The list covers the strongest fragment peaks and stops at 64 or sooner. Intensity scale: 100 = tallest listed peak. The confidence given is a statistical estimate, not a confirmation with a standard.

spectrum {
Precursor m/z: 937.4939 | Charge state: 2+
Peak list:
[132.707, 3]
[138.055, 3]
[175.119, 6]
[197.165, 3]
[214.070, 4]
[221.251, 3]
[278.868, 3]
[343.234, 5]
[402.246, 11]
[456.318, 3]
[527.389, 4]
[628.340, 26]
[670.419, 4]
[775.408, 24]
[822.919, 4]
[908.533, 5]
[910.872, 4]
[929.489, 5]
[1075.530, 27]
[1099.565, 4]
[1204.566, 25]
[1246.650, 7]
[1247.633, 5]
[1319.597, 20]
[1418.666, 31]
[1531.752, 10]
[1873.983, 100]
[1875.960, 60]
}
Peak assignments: 175.119 is y1, 343.234 is b3, 402.246 is y3, 456.318 is b4, 628.340 is y5, 670.419 is b6, 775.408 is y6, 822.919 is y13++, 1075.530 is y8, 1099.565 is b9, 1204.566 is y9, 1246.650 is b10, 1319.597 is y10, 1418.666 is y11, 1531.752 is y12, 1873.983 is p
Proposed peptide: KTIIVDEHYFPEINR (secure)
Molecular formula: C86H132N22O25; Theoretical neutral mass: 1872.9734 Da; Precursor error: -0.1 ppm; Source protein: Gliding motility-associated C-terminal domain-containing protein (SAMN05444388_101192, A0A1M5G014); Observed mass: 1872.973 Da; Order not fixed by the main ion series: K1-T2, H8-Y9, P11-E12, I13-N14

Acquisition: Sample species: Flavobacterium johnsoniae. The peptides come from proteins digested with trypsin. Spectrometer: Q Exactive Plus. Multiply charged fragments may be listed at their singly charged m/z, since the data were charge-deconvoluted.